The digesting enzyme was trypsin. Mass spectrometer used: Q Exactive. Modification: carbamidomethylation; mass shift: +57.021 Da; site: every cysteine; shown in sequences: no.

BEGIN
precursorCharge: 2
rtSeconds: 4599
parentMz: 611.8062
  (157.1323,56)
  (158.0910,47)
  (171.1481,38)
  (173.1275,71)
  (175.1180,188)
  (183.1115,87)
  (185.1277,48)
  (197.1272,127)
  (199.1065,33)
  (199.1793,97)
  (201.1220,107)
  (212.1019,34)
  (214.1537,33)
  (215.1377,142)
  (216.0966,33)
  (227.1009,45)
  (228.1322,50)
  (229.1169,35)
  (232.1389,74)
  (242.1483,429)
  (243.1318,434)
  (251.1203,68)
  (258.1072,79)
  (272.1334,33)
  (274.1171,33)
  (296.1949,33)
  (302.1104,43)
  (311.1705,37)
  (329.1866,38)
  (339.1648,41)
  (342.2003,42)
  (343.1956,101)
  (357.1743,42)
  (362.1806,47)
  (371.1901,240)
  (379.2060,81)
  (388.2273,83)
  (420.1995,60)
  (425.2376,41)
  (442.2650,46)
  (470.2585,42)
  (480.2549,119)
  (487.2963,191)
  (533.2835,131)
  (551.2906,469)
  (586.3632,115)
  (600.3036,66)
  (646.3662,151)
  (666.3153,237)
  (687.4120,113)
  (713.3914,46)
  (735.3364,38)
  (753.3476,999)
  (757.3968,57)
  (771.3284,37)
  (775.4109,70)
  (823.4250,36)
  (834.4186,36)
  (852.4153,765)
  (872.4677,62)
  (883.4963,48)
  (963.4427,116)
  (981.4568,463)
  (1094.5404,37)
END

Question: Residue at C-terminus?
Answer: Arginine, symbol R.

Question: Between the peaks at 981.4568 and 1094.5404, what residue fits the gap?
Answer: The interval measures 113.0836 and matches leucine or isoleucine (L/I), residue mass 113.0841.

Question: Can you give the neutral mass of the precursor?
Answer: 1221.598 Da, calculated as (m/z − 1.00728) × 2.

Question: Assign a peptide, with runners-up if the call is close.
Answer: GALEVSDATFGR [99%]

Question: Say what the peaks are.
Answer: internal AL-CO at 157.1323, y1-NH3 at 158.0910, y1 at 175.1180, internal AL at 185.1277, internal EV-CO at 201.1220, a3 at 214.1537, internal LE-CO at 215.1377, internal EV at 229.1169, y2 at 232.1389, b3 at 242.1483, internal LE at 243.1318, internal LEV at 342.2003, a4 at 343.1956, y3-NH3 at 362.1806, b4 at 371.1901, y3 at 379.2060, a5 at 442.2650, b5 at 470.2585, y4 at 480.2549, y5-H2O at 533.2835, y5 at 551.2906, y6 at 666.3153, y7-H2O at 735.3364, y7 at 753.3476, y8 at 852.4153, y9-H2O at 963.4427, y9 at 981.4568, y10 at 1094.5404

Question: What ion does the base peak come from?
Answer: m/z 753.3476 is assigned as y7, that is, the last 7 residues (SDATFGR), charge 1+.

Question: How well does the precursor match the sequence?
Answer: Calculated m/z 611.8068 implies an error of -0.9 ppm.